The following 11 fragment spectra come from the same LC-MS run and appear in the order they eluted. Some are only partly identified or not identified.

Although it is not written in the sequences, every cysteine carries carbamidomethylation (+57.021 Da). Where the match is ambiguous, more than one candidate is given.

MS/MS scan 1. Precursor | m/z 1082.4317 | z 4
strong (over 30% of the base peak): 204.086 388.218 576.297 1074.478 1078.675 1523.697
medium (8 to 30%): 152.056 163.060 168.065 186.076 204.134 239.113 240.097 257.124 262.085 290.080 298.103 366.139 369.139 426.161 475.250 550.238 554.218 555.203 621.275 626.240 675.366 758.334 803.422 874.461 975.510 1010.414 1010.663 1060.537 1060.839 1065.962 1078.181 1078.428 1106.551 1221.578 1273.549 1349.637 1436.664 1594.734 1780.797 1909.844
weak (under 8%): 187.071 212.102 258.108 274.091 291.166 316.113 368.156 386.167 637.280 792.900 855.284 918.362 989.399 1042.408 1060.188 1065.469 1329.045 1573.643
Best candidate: CECGPGGHVTCQEGAACGPHEECRLEDGVQACHATGCGR
Confidence: 60%
Peak assignments: a2 262.085 | b2 290.080 | y5 550.238 | y6 621.275 | y12++ 637.280 | y7 758.334 | b8 855.284 | y8 918.362 | y9 989.399 | parent-NH3++++ 1078.181 | parent-NH3++++ M+1 1078.428 | parent-NH3++++ M+2 1078.675 | y12 1273.549

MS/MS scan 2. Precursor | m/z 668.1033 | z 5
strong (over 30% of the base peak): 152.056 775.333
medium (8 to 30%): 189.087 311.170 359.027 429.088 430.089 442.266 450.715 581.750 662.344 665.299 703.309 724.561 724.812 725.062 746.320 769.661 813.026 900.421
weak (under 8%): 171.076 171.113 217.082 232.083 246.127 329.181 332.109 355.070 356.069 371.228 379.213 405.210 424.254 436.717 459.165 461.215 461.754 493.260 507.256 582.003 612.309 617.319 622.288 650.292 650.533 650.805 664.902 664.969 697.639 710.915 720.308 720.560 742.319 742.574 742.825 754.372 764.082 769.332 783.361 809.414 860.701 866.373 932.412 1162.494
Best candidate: IGLSAPSNCISEDEGQNHQGQSCIHRPCGK
Confidence: 90%
Precursor error: -0.9 ppm
Bond coverage: 12 of 29
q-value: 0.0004
Peak assignments: b2 171.113 | internal GLSA 329.181 | internal SED 332.109 | b4 371.228 | b5-H2O 424.254 | b5 442.266 | internal PSNC 459.165 | y4 461.215 | y5 617.319 | y17+++ 664.969 | y17+++ M+1 665.299 | y18+++ 703.309 | y19+++ 746.320 | y6 754.372 | y20+++ 775.333 | y21+++ 813.026 | y22+++ 866.373 | b9 900.421 | y20++ 1162.494

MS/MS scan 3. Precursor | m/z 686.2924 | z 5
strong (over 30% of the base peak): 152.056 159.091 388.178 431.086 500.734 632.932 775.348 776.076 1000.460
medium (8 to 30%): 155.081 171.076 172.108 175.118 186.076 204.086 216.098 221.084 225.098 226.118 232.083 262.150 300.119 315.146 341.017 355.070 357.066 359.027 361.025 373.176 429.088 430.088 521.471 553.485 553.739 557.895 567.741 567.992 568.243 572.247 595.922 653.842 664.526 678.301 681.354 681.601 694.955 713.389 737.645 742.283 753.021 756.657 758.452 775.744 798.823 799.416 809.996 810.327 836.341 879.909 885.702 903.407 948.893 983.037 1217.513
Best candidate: HSPHGCCPDGHTASLGPQWQGCPGAPCQQSR
Confidence: 90%
Precursor error: +0.2 ppm
Bond coverage: 12 of 30
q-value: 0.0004
Peak assignments: internal GP 155.081 | imm. W 159.091 | y1 175.118 | internal QS 216.098 | b2 225.098 | internal PQ 226.118 | y2 262.150 | internal QW 315.146 | y6++ 388.178 | y9++ 500.734 | b16+++ 557.895 | b18+++ 632.932 | y5 678.301 | b19+++ 694.955 | b20+++ 737.645 | b14-H2O++ 742.283 | b21+++ 756.657 | y6 775.348 | b15-H2O++ 798.823 | b22+++ 809.996 | b22+++ M+1 810.327 | b16++ 836.341 | y8 903.407 | b18++ 948.893 | y9 1000.460 | y11 1217.513

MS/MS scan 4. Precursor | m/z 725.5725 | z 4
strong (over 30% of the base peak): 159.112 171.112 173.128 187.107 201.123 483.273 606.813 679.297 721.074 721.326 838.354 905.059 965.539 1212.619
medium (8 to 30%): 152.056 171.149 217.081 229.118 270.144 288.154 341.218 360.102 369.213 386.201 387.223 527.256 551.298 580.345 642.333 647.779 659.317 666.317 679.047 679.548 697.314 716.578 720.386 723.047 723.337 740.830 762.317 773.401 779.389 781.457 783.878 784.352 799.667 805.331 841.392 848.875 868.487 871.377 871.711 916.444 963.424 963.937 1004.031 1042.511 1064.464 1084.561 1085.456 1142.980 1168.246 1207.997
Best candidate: SVTVVEDDEDEDGDDLLHHHHVSGSR
Confidence: 99%
Precursor error: -1.5 ppm
Bond coverage: 13 of 25
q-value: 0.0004
Peak assignments: a2 159.112 | internal VT-CO 173.128 | b2 187.107 | internal VT 201.123 | internal VE 229.118 | b3-H2O 270.144 | b3 288.154 | internal EDD 360.102 | b4-H2O 369.213 | b4 387.223 | y9++ 527.256 | y6 642.333 | y24++++ 679.047 | y24++++ M+1 679.297 | y24++++ M+2 679.548 | parent-H2O++++ 721.074 | parent-H2O++++ M+1 721.326 | y20+++ 762.317 | y7 779.389 | y14++ 783.878 | y21+++ 805.331 | y22+++ 838.354 | y15++ 841.392 | y23+++ 871.377 | y23+++ M+1 871.711 | y24+++ 905.059 | y8 916.444 | y17++ 963.424 | y19++ 1085.456 | y20++ 1142.980

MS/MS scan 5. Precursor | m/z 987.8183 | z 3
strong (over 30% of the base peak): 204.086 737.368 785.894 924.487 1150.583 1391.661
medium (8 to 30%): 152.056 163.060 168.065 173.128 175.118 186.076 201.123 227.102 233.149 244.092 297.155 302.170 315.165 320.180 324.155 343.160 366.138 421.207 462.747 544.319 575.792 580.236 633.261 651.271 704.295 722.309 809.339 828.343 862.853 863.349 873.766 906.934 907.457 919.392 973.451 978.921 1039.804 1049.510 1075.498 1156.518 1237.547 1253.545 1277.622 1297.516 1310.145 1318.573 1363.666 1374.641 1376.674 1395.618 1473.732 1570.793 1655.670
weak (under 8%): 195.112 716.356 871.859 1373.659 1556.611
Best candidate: EGGVPGTRPGSPGQNPPPEPEPPADQQLR
Confidence: 90%
Precursor error: -1.5 ppm
Bond coverage: 10 of 28
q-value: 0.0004
Peak assignments: y1 175.118 | internal PP 195.112 | internal PE 227.102 | b3 244.092 | a4 315.165 | internal PPE 324.155 | b4 343.160 | internal PPPE 421.207 | y8++ 462.747 | y4 544.319 | y10++ 575.792 | y13++ 737.368 | y14++ 785.894 | y8-NH3 907.457 | y8 924.487 | y10 1150.583 | b14 1277.622 | y25++ 1310.145 | a15 1363.666 | b15-H2O 1373.659 | b15-NH3 1374.641 | y12 1376.674 | b15 1391.661 | y13 1473.732 | y14 1570.793

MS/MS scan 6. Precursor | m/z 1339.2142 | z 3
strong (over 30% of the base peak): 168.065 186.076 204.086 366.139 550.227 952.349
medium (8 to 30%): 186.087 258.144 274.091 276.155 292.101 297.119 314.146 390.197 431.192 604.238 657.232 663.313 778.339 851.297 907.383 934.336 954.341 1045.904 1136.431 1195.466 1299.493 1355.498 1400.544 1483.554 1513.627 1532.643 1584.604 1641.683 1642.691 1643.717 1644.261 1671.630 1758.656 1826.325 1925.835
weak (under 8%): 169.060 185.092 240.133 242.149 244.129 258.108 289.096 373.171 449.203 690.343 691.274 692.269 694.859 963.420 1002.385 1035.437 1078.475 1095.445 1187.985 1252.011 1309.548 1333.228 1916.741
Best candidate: KDCAESCTPSYTLQGQVSSGTSSTQCCQEDLCNEK
Confidence: 99%
Precursor error: -1.8 ppm
Bond coverage: 27 of 34
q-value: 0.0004
Peak assignments: internal PS 185.092 | internal QG 186.087 | internal LQ 242.149 | b2 244.129 | internal QE 258.108 | y2-H2O 258.144 | y2 276.155 | internal QC 289.096 | internal QGQ 314.146 | y3-NH3 373.171 | y3 390.197 | internal TPSY 449.203 | y4 550.227 | b5 604.238 | y5 663.313 | internal PSYTLQ 690.343 | b6 691.274 | b12-NH3++ 692.269 | y6 778.339 | b7 851.297 | y7 907.383 | b8-H2O 934.336 | b8 952.349 | b17++ 963.420 | y17++ 1002.385 | y8 1035.437 | y18++ 1045.904 | y19++ 1095.445 | b10 1136.431 | y21++ 1187.985 | y9 1195.466 | y22++ 1252.011 | b11 1299.493 | y10 1355.498 | b12 1400.544 | y11 1483.554 | b13 1513.627 | y27++ 1532.643 | y12 1584.604 | b14 1641.683 | b14 M+1 1642.691 | y13 1671.630 | y14 1758.656 | y16 1916.741 | b17 1925.835

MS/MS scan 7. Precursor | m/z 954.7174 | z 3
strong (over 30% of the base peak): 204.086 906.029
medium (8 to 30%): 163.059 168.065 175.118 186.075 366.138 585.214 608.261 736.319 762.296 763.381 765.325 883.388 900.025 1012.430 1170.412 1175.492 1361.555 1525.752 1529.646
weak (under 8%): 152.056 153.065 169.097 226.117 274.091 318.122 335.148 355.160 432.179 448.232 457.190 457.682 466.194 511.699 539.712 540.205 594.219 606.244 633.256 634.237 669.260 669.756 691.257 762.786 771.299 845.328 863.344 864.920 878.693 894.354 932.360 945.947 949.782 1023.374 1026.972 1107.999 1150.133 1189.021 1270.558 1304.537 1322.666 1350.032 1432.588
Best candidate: unknown

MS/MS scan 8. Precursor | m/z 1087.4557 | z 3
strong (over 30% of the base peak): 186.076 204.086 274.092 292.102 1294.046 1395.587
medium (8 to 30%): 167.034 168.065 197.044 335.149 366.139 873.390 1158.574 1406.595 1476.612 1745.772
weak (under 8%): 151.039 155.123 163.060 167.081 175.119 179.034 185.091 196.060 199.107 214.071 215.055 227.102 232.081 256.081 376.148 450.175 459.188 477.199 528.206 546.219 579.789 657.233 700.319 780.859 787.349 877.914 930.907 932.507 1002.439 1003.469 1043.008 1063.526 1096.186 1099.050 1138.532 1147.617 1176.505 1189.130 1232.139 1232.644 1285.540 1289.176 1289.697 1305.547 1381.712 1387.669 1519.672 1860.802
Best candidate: not identified

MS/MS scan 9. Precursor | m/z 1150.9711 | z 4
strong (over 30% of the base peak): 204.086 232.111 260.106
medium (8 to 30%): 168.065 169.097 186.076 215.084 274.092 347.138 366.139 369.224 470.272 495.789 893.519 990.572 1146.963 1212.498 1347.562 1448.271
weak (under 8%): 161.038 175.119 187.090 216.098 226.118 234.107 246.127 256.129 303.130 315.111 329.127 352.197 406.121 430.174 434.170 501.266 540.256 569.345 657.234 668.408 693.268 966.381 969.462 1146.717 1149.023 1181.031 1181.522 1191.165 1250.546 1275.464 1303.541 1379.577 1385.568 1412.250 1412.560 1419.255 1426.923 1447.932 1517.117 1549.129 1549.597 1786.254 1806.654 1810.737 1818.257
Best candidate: CVSTNMCIPASFHCDEESDCPDRSDEFGCM(ox)PPQVVTPPR
Confidence: 90%
Precursor error: -1.6 ppm
Bond coverage: 12 of 38
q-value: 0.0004
Peak assignments: internal PA 169.097 | y1 175.119 | internal TN 216.098 | internal PQ 226.118 | a2 232.111 | internal PAS 256.129 | b2 260.106 | internal STN 303.130 | b3-H2O 329.127 | b3 347.138 | y3-NH3 352.197 | y3 369.224 | internal NMC 406.121 | b4-H2O 430.174 | internal STNM 434.170 | y4 470.272 | y9++ 495.789 | internal PASFH 540.256 | y5 569.345 | y6 668.408 | b6 693.268 | y8 893.519 | b8 966.381 | y9 990.572 | parent-NH3++++ 1146.717 | parent-NH3++++ M+1 1146.963 | y20-CH4SO++ 1149.023 | y20++ 1181.031 | y31+++ 1212.498 | y33+++ 1303.541 | y37+++ 1447.932 | y37+++ M+1 1448.271 | y31-CH4SO++ 1786.254 | y31++ 1818.257

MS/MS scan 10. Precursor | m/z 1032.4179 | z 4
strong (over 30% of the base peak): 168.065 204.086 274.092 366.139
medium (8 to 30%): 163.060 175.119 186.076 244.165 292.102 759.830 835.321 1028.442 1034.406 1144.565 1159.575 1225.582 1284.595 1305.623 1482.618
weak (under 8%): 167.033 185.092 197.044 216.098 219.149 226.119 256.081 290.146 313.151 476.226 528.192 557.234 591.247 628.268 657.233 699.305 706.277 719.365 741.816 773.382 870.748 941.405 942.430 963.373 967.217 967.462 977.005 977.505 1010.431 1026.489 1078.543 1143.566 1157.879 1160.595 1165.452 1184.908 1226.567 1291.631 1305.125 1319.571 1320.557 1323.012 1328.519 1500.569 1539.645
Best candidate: (ac)-VDYHAANQSYQYGPSSAGNGAGGGGSMGDYMAQEDDWDR
Confidence: 99%
Precursor error: +0.6 ppm
Bond coverage: 19 of 38
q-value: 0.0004
Peak assignments: y1 175.119 | internal SAG 216.098 | y2 290.146 | y3 476.226 | b4 557.234 | y4 591.247 | b5 628.268 | b6 699.305 | y5 706.277 | b12++ 741.816 | y6 835.321 | b8 941.405 | y7 963.373 | b9-H2O 1010.431 | b9 1028.442 | y8 1034.406 | y9 1165.452 | b11 1319.571 | y27++ 1323.012 | y10 1328.519 | b12 1482.618 | y12 1500.569 | b13 1539.645

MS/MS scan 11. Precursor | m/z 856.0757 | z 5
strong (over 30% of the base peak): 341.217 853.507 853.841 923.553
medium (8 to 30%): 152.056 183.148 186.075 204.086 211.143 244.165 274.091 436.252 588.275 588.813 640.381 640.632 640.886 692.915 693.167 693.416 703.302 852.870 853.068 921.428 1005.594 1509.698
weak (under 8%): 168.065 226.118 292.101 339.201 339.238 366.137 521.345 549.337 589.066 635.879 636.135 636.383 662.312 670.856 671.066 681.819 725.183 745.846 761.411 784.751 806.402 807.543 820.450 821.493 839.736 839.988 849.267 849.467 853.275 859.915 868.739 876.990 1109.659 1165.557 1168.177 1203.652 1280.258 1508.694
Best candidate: LSSSFGNLDPFGTGQPLPPLQIPQQTAQHSIVLPLKKPPK
Confidence: 60%
Peak assignments: y2 244.165 | internal QPL 339.201 | internal PLK 339.238 | y3 341.217 | internal QPLP 436.252 | internal PPLQI 549.337 | internal PFGTGQ 588.275 | b8 806.402 | y7 807.543 | y23+++ 853.507 | y23+++ M+1 853.841 | b9 921.428 | y25+++ 923.553 | y18++ 1005.594 | b11 1165.557 | b15 1508.694 | b15 M+1 1509.698

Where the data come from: Tissue samples come in paired C and N pieces from nine donors (G2–G10), possibly cancer and adjacent normal tissue. Plasma and RB samples were processed in triplicate with additional pretreatment variants (SMSC, RPR). The proteins underwent trypsin digestion. For these spectra the fragmentation method was HCD.